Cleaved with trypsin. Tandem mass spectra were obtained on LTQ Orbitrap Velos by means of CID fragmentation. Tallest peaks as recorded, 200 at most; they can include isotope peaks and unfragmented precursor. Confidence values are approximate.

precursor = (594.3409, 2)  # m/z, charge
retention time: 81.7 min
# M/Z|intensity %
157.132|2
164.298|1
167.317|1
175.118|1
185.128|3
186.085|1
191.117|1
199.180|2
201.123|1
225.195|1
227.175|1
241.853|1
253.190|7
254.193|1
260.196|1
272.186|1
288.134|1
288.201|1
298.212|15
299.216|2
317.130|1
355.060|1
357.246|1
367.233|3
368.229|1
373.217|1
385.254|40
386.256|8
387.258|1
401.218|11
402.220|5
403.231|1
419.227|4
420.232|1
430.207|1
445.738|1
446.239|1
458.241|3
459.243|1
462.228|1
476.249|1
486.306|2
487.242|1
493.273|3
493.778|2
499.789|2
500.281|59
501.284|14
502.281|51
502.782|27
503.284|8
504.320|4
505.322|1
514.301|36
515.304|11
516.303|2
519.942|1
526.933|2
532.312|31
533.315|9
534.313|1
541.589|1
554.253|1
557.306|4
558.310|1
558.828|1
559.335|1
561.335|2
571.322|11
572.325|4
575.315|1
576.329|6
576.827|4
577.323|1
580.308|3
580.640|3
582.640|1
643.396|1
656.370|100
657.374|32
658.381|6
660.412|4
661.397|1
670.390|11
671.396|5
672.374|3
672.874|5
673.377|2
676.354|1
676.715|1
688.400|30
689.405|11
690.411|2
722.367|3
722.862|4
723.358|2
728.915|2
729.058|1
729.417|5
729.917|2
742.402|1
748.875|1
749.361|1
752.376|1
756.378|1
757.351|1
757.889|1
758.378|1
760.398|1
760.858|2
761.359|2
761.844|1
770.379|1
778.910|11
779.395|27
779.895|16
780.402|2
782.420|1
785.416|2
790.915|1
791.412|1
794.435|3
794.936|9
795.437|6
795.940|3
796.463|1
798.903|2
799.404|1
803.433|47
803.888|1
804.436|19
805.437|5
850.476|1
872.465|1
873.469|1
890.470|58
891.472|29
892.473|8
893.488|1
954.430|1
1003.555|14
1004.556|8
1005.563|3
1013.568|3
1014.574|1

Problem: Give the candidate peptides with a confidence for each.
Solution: ALISFGVDPLR
Estimated probability: 99%

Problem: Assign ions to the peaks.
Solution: a(2) at 157.132, y(1) at 175.118, b(2) at 185.128, internal-LI-CO at 199.180, internal-IS at 201.123, internal-LI at 227.175, y(2) at 288.201, b(3) at 298.212, b(3) iso1 at 299.216, b(4)-H2O at 367.233, y(3)-NH3 at 368.229, y(3) at 385.254, y(3) iso1 at 386.256, y(3) iso2 at 387.258, y(8)++ at 445.738, y(8)++ iso1 at 446.239, y(9)-H2O++ at 493.273, y(9)-H2O++ iso1 at 493.778, y(4) at 500.281, y(4) iso1 at 501.284, y(9)++ at 502.281, y(9)++ iso1 at 502.782, y(9)++ iso2 at 503.284, b(5)-H2O at 514.301, b(5)-H2O iso1 at 515.304, b(5)-H2O iso2 at 516.303, b(5) at 532.312, b(5) iso1 at 533.315, y(10)++ at 558.828, b(6)-H2O at 571.322, b(6)-H2O iso1 at 572.325, y(6) at 656.370, y(6) iso1 at 657.374, y(6) iso2 at 658.381, b(7)-H2O at 670.390, b(7)-H2O iso1 at 671.396, b(7) at 688.400, b(7) iso1 at 689.405, b(7) iso2 at 690.411, b(8)-H2O at 785.416, b(8) at 803.433, b(8) iso1 at 804.436, b(8) iso2 at 805.437, y(8)-H2O at 872.465, y(8)-H2O iso1 at 873.469, y(8) at 890.470, y(8) iso1 at 891.472, y(8) iso2 at 892.473, y(9) at 1003.555, y(9) iso1 at 1004.556, y(9) iso2 at 1005.563, b(10) at 1013.568, b(10) iso1 at 1014.574

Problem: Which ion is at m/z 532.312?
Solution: m/z 532.312 is identified as b(5), representing the first 5 residues (ALISF), charge 1+.

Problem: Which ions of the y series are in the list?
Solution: y1, y2, y3, y4, y6, y8, y9 and y10.